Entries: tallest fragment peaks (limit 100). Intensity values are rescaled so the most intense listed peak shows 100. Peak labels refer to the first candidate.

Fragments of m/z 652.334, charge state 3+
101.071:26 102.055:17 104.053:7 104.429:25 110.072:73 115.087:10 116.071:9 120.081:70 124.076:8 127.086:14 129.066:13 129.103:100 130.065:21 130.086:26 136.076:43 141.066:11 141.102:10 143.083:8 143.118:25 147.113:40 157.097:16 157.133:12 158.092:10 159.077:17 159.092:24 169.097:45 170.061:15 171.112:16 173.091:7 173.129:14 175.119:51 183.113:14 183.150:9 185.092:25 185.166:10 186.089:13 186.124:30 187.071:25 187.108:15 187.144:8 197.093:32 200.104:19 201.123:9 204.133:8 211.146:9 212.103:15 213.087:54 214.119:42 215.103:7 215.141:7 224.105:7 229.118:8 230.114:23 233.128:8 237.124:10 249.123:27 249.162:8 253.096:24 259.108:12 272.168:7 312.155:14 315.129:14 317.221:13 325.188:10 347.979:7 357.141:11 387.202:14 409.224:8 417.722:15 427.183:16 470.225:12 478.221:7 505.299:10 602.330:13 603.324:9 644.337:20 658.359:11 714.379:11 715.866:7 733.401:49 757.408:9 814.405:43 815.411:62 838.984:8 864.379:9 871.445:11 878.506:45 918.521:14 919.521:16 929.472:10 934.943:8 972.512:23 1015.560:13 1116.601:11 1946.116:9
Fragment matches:
y1 +K 147.113
y3 +GL 317.221
y5 +ST 505.299
y8 +PYI 878.506
y9 +H 1015.560
y10 +T 1116.601
y12^2+ +AQ 658.359
y13^2+ +D 715.866
y16^2+ +PDV 871.445
b2 +VN 214.119
y1-H2O 129.103
y1-NH3 130.086
y4-NH3^2+ 201.123
y15-NH3^2+ 814.405
b2-NH3 197.093
a2 186.124
int(PDV) 312.155
int(DAQ) 315.129
int(PDVD) 427.183
imm. Q 101.071
imm. H 110.072
imm. Y 136.076
Best candidate: VNPDVDAQTHPYISTGLK - 98%
Modified residues: none
Chemical formula: C86H135N23O29
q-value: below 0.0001
Protein: Diaminopimelate decarboxylase (lysA, A0ABR4RG61)
Position in protein: 162-179
Organism: Bordetella bronchiseptica
Residues whose order the peaks leave open: V1-N2, P3-V5, A7-Q8, P11-I13, S14-T15, G16-L17

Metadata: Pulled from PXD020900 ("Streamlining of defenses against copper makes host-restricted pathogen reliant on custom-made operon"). Organism of origin: Bordetella bronchiseptica. Sample details: material: cells; medium: Stainer-Scholte medium. Proteins were cut into peptides with trypsin. Source instrument: Q Exactive.